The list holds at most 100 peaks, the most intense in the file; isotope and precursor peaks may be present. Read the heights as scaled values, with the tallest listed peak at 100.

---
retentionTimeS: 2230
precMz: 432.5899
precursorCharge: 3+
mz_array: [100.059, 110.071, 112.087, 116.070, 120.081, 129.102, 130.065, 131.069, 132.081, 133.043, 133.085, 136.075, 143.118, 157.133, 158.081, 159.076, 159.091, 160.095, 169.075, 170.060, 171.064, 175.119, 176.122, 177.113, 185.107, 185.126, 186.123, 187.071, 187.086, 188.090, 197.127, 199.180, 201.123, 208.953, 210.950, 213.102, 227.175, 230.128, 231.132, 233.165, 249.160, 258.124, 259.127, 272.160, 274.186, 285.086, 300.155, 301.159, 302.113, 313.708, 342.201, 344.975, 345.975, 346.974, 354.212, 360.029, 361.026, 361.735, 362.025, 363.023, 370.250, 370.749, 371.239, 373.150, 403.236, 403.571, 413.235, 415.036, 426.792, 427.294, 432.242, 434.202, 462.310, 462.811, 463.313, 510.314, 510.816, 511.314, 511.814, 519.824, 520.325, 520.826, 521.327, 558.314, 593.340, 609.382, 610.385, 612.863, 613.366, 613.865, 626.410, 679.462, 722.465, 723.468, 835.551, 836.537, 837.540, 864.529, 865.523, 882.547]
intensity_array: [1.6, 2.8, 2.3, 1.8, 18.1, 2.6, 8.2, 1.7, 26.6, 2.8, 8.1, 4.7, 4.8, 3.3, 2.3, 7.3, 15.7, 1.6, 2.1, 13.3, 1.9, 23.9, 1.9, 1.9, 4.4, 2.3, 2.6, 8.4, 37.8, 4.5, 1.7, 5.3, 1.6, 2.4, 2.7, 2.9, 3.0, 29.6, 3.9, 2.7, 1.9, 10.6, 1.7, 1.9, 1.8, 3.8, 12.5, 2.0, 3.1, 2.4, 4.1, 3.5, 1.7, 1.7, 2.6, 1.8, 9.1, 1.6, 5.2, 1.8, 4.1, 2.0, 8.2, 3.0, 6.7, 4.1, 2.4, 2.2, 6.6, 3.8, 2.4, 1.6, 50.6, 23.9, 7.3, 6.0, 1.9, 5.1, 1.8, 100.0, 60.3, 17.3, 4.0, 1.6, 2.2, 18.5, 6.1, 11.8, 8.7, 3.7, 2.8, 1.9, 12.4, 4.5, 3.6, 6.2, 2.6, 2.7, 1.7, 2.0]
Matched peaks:
y9++	519.824
y9++ isotope	520.325
y8++	462.310
a2	230.128
y8++ isotope	462.811
y1	175.119
y5-NH3	609.382
y9++ 2nd isotope	520.826
imm. W	159.091
int. DAL	300.155
y6-NH3	722.465
y10++	612.863
b2	258.124
y10++ isotope	613.366
int. DA	187.071
y3	371.239
y8++ 2nd isotope	463.313
int. DA-CO	159.076
y7++	426.792
y5-NH3 isotope	610.385
y4-NH3	510.314
int. LI-CO	199.180
y6-NH3 isotope	723.468
y6++	370.250
y9++ 3rd isotope	521.327
a2 isotope	231.132
y7++ isotope	427.294
y10++ 2nd isotope	613.865
y7-NH3	835.551
int. AL-CO	157.133
int. WD	302.113
int. LI	227.175
b3	373.150
y5	626.410
y3-NH3	354.212
y3++	186.123
y5++	313.708
imm. R-NH3	112.087
int. AL	185.126
int. DAL isotope	301.159
y6++ isotope	370.749
y1 isotope	176.122
y2	274.186
int. PV	197.127
b2 isotope	259.127
imm. W isotope	160.095
y6-NH3++	361.735
Possible identities: {"AWDALIVRPVR": "confident, 99%"}
Modifications: none
Protein: ADP-dependent glucokinase (ADPGK, Q9BRR6)
Protein's organism: Homo sapiens
Residues the ladder does not order: V7-R8

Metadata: The biological source of the sample is Homo sapiens. Recorded for this sample: run type: fraction series; strain: MHCC97H; material: cells; health: hepatocellular carcinoma; method: Q Exactive, data-dependent LC-MS/MS. Which fragmentation method? HCD.